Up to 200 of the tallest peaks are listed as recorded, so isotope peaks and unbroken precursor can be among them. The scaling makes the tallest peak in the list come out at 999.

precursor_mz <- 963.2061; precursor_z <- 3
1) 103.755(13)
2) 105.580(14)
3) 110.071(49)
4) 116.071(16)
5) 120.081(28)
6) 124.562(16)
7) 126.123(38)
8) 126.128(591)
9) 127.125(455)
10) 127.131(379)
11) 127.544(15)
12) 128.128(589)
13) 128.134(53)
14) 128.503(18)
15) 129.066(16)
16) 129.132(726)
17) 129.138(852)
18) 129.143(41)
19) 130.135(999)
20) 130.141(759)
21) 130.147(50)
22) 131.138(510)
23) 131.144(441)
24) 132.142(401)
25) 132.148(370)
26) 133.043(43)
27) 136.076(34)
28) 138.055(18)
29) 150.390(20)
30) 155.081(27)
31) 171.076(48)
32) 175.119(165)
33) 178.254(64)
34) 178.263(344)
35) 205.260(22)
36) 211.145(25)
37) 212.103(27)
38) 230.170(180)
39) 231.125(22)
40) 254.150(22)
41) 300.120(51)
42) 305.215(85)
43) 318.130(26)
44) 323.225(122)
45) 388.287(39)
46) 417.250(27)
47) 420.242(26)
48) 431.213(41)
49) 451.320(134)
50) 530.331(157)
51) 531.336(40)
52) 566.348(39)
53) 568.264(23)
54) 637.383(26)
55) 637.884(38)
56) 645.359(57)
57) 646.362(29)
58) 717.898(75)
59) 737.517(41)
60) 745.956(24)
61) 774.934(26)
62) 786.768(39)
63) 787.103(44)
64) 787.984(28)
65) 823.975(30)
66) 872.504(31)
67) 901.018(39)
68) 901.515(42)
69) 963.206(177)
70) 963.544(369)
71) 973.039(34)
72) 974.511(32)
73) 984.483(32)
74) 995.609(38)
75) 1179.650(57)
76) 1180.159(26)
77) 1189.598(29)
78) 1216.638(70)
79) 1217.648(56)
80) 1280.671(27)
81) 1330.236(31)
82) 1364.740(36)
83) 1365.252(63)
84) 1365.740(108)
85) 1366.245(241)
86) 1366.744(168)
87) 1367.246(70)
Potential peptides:
1. [TMTpro]-K[TMTpro]EEK[TMTpro]EDEISLEDLIER: very high, 99%
Modifications: a TMTpro tag on the N-terminus, a TMTpro tag on K1 and a TMTpro tag on K4
Formula: C107[13C]21H214N24[15N]6O43
Error: -1.5 ppm
Intensity explained: 76%
Bonds covered: 9 of 15
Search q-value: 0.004
Taxon: Mus musculus
Stretches of unproven order: K4-D6, S9-E11, I14-E15
Assignments:
175.12: y1 +R
417.25: y3 +IE
530.33: y4 +L
645.36: y5 +D
974.51: y8 +SLE
1216.64: y10 +EI
737.52: b1 +[TMTpro]-K[TMTpro]
995.61: b3 +EE
901.02: b7^2
1179.65: b12^2
963.21: prec^3
305.22: intact tag
126.12: tag reporter
126.13: tag reporter
127.13: tag reporter
127.13: tag reporter
128.13: tag reporter
128.13: tag reporter
129.13: tag reporter
129.14: tag reporter
129.14: tag reporter
130.14: tag reporter
130.14: tag reporter
130.15: tag reporter
131.14: tag reporter
131.14: tag reporter
132.14: tag reporter
132.15: tag reporter
531.34: y4+i
646.36: y5+i
901.52: b7^2+i
963.54: prec^3+i
1180.16: b12^2+i
1217.65: y10+i

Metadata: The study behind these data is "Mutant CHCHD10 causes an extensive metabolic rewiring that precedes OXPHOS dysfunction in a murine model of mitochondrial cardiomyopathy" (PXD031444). Sample species: Mus musculus. Sample conditions: material: heart. Enzyme: trypsin. Fragment spectra were generated by HCD and measured on Orbitrap Fusion Lumos.